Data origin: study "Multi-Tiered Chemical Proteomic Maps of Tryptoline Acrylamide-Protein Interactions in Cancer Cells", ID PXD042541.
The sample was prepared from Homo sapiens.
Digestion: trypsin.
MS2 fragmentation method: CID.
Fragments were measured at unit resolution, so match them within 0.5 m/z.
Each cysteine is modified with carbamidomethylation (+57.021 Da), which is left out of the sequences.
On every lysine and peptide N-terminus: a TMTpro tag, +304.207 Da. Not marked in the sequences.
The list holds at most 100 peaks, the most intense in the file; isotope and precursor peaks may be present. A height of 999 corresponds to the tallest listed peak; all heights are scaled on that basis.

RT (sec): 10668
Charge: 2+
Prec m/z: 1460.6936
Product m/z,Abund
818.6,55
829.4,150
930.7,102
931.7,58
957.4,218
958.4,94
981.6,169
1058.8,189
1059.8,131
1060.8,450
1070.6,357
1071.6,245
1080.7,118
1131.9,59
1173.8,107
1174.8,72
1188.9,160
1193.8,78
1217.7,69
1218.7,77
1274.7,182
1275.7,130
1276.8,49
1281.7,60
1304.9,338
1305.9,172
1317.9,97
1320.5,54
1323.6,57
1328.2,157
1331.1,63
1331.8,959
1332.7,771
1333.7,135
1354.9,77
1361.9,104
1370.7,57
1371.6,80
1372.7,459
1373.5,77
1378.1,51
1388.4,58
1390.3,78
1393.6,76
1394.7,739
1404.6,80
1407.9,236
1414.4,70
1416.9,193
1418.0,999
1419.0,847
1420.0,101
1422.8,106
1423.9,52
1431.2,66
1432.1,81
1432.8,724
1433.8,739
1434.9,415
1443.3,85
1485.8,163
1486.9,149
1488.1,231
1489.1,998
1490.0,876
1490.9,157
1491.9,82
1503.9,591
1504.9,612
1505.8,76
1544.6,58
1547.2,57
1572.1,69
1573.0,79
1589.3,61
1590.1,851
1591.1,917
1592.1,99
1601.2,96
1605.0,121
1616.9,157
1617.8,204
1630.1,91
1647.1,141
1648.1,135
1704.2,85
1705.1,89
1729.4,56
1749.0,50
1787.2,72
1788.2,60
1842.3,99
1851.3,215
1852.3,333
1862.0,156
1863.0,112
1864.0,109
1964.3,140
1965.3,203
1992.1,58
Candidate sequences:
1. SPQSLLQDMLATGGFLQGDEADCY | confident
Calculated mass: 2919.3591 Da; Precursor mass error: +4.6 ppm; Backbone bonds with an ion: 12 of 23; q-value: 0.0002; Species: Homo sapiens; Precursor neutral mass: 2919.373 Da
Interpreted peaks: 829.4 (y7), 930.7 (b6), 931.7 (b6 M+1), 957.4 (y8), 958.4 (y8 M+1), 1058.8 (b7), 1059.8 (b7 M+1), 1070.6 (y9), 1071.6 (y9 M+1), 1173.8 (b8), 1174.8 (b8 M+1), 1217.7 (y10), 1274.7 (y11), 1275.7 (y11 M+1), 1304.9 (b9), 1305.9 (b9 M+1), 1331.8 (y12), 1332.7 (y12 M+1), 1418.0 (b10), 1419.0 (b10 M+1), 1432.8 (y13), 1433.8 (y13 M+1), 1485.8 (y14-H2O), 1486.9 (y14-H2O M+1), 1489.1 (b11), 1490.0 (b11 M+1), 1503.9 (y14), 1504.9 (y14 M+1), 1572.1 (b12-H2O), 1573.0 (b12-NH3), 1590.1 (b12), 1591.1 (b12 M+1), 1616.9 (y15), 1630.1 (b13-NH3), 1647.1 (b13), 1648.1 (b13 M+1), 1704.2 (b14), 1705.1 (b14 M+1), 1851.3 (b15), 1964.3 (b16), 1965.3 (b16 M+1)